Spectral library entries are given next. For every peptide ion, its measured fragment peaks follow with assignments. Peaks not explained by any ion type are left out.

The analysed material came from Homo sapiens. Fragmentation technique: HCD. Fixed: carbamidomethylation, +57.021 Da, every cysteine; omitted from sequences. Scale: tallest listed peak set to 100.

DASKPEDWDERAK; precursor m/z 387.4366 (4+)
m/z=1048.465; y=6; label=y8
m/z=919.429; y=10; label=y7
m/z=804.394; y=4; label=y6
m/z=618.321; y=14; label=y5
m/z=573.266; y=46; label=y9++
m/z=515.733; y=4; label=y8-H2O++
m/z=503.293; y=13; label=y4
m/z=460.214; y=6; label=y7++
m/z=402.704; y=9; label=y6++
m/z=394.186; y=3; label=y6-NH3++
m/z=382.512; y=5; label=y9+++
m/z=342.129; y=9; label=int PED
m/z=309.664; y=5; label=y5++
m/z=252.151; y=16; label=y4++
m/z=243.146; y=11; label=y4-H2O++
m/z=187.072; y=10; label=b2
m/z=159.092; y=12; label=imm W
m/z=159.077; y=41; label=a2
m/z=147.113; y=36; label=y1
m/z=130.086; y=23; label=y1-NH3
m/z=129.102; y=100; label=y1-H2O
m/z=102.056; y=6; label=imm E
Probability: 0.90

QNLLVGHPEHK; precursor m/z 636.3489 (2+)
m/z=1029.586; y=24; label=y9
m/z=971.504; y=9; label=b9-NH3
m/z=970.512; y=8; label=b9-H2O
m/z=916.502; y=43; label=y8
m/z=803.417; y=68; label=y7
m/z=785.406; y=8; label=y7-H2O
m/z=745.405; y=12; label=b7-NH3
m/z=744.417; y=10; label=b7-H2O
m/z=704.349; y=75; label=y6
m/z=686.338; y=10; label=y6-H2O
m/z=647.327; y=9; label=y5
m/z=629.317; y=12; label=y5-H2O
m/z=627.839; y=42; label=p-NH3++
m/z=627.343; y=34; label=p-H2O++
m/z=607.361; y=6; label=b6-H2O
m/z=563.295; y=6; label=b10++
m/z=551.324; y=7; label=b5-NH3
m/z=550.337; y=8; label=b5-H2O
m/z=510.268; y=100; label=y4
m/z=492.259; y=20; label=y4-H2O
m/z=469.278; y=9; label=b4
m/z=452.251; y=28; label=b4-NH3
m/z=451.268; y=15; label=b4-H2O
m/z=421.184; y=8; label=int GHPE
m/z=364.162; y=17; label=int HPE
m/z=356.194; y=43; label=b3
m/z=346.152; y=7; label=int HPE-H2O
m/z=339.167; y=56; label=b3-NH3
m/z=338.183; y=22; label=b3-H2O
m/z=284.172; y=37; label=y2
m/z=266.162; y=24; label=y2-H2O
m/z=243.110; y=44; label=b2
m/z=227.176; y=9; label=int LL
m/z=226.083; y=21; label=b2-NH3
m/z=225.099; y=25; label=b2-H2O
m/z=199.181; y=9; label=int LL-CO
m/z=147.113; y=11; label=y1
m/z=130.087; y=7; label=y1-NH3
m/z=129.103; y=11; label=y1-H2O
m/z=110.072; y=22; label=imm H
Probability: 0.99

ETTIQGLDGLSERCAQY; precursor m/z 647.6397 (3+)
m/z=1198.520; y=12; label=y10
m/z=1083.487; y=10; label=y9
m/z=913.382; y=69; label=y7
m/z=896.356; y=42; label=y7-NH3
m/z=826.349; y=17; label=y6
m/z=809.327; y=10; label=y6-NH3
m/z=697.311; y=10; label=y5
m/z=680.274; y=12; label=y5-NH3
m/z=630.312; y=13; label=b6
m/z=612.298; y=25; label=b6-H2O
m/z=427.219; y=41; label=b4-H2O
m/z=414.197; y=13; label=int QGLD
m/z=399.225; y=30; label=int LDGL
m/z=332.145; y=17; label=b3
m/z=314.134; y=50; label=b3-H2O
m/z=310.139; y=11; label=y2
m/z=299.171; y=12; label=int IQG
m/z=293.112; y=27; label=y2-NH3
m/z=292.129; y=26; label=y2-H2O
m/z=286.140; y=14; label=int GLD
m/z=242.150; y=11; label=int IQ
m/z=213.087; y=18; label=b2-H2O
m/z=203.102; y=10; label=a2
m/z=182.081; y=100; label=y1
m/z=171.113; y=13; label=int GL
m/z=143.118; y=23; label=int GL-CO
m/z=136.076; y=85; label=imm Y
m/z=102.055; y=10; label=a1
m/z=101.071; y=27; label=imm Q
Probability: 0.99